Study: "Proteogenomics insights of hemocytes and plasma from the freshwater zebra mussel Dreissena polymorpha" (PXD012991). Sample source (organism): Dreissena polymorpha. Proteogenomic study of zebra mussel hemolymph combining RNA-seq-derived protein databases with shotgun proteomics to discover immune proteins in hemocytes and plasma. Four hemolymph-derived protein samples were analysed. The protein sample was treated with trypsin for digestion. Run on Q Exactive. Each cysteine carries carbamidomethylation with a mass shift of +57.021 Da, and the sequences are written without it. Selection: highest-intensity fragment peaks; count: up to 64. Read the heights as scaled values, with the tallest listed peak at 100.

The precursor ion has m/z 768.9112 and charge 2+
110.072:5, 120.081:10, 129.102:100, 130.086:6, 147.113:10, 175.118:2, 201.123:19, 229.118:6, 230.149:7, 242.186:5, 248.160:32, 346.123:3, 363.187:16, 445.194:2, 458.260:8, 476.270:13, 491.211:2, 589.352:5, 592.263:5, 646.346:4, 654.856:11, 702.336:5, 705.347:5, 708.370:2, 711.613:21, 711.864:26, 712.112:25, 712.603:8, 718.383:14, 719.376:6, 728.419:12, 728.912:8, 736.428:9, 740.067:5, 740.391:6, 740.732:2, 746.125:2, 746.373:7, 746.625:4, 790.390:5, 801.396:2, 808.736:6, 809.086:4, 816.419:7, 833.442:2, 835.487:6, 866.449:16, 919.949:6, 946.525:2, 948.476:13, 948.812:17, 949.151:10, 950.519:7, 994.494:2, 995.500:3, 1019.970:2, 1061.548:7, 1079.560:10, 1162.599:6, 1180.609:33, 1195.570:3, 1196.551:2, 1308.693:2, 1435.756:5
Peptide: DLKTEDVFIIDTK 99%
PTMs: none
Formula: C69H113N15O24
Monoisotopic mass: 1535.8083 Da
Precursor error: -0.3 ppm
Cleavages seen: 11 of 12
From protein: Actin-modulator (DPMN_004108, A0A9D4RVD9)
Protein positions: 350-362
Species: Dreissena polymorpha
Precursor neutral mass: 1535.808 Da
Stretches of unproven order: D1-L2
Peak labels:
110.072:5 ?, 120.081:10 immonium F, 129.102:100 y1-H2O, 130.086:6 y1-NH3, 147.113:10 y1, 175.118:2 ?, 201.123:19 a2, 229.118:6 b2, 230.149:7 y2-H2O, 242.186:5 internal LK, 248.160:32 y2, 346.123:3 internal TED, 363.187:16 y3, 445.194:2 internal TEDV, 458.260:8 b4, 476.270:13 y4, 491.211:2 internal EDVF, 589.352:5 y5, 592.263:5 ?, 646.346:4 y11-NH3 2+, 654.856:11 y11 2+, 702.336:5 b6, 705.347:5 ?, 708.370:2 ?, 711.613:21 ?, 711.864:26 ?, 712.112:25 ?, 712.603:8 ?, 718.383:14 ?, 719.376:6 ?, 728.419:12 ?, 728.912:8 ?, 736.428:9 y6, 740.067:5 ?, 740.391:6 ?, 740.732:2 ?, 746.125:2 ?, 746.373:7 ?, 746.625:4 ?, 790.390:5 ?, 801.396:2 b7, 808.736:6 ?, 809.086:4 ?, 816.419:7 ?, 833.442:2 ?, 835.487:6 y7, 866.449:16 ?, 919.949:6 ?, 946.525:2 ?, 948.476:13 b8, 948.812:17 ?, 949.151:10 ?, 950.519:7 y8, 994.494:2 ?, 995.500:3 ?, 1019.970:2 ?, 1061.548:7 b9, 1079.560:10 y9, 1162.599:6 y10-H2O, 1180.609:33 y10, 1195.570:3 ?, 1196.551:2 ?, 1308.693:2 y11, 1435.756:5 ?